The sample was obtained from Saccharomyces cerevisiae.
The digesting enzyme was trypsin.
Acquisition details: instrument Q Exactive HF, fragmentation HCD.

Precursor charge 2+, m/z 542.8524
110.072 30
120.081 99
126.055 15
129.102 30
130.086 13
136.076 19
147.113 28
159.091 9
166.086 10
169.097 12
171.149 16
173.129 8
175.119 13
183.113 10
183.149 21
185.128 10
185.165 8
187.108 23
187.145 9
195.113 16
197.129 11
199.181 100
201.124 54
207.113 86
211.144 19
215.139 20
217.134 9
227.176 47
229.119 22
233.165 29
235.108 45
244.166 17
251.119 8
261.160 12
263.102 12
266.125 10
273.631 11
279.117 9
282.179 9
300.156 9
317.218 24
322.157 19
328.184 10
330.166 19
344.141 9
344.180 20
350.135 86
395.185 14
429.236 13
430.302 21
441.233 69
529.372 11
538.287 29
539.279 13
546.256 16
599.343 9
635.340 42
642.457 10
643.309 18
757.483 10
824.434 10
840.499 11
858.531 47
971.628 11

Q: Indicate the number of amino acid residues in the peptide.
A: The peptide is 10 residues long.

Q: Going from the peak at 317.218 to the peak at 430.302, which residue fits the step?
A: Gap: 113.084 | Match: leucine or isoleucine (L/I) | Residue mass: 113.084

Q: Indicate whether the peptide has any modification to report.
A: No, nothing to report.

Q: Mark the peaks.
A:
  147.113 y1
  317.218 y3
  430.302 y4
  529.372 y5
  642.457 y6
  757.483 y7
  858.531 y8
  227.176 b2
  129.102 y1-H2O
  130.086 y1-NH3
  199.181 a2
  330.166 LTD internal
  429.236 TDIV internal

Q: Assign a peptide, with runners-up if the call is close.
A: ILTDIVIGIK [99%]

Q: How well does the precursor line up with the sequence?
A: Using the theoretical m/z of 542.8524, one obtains an error of -0.1 ppm.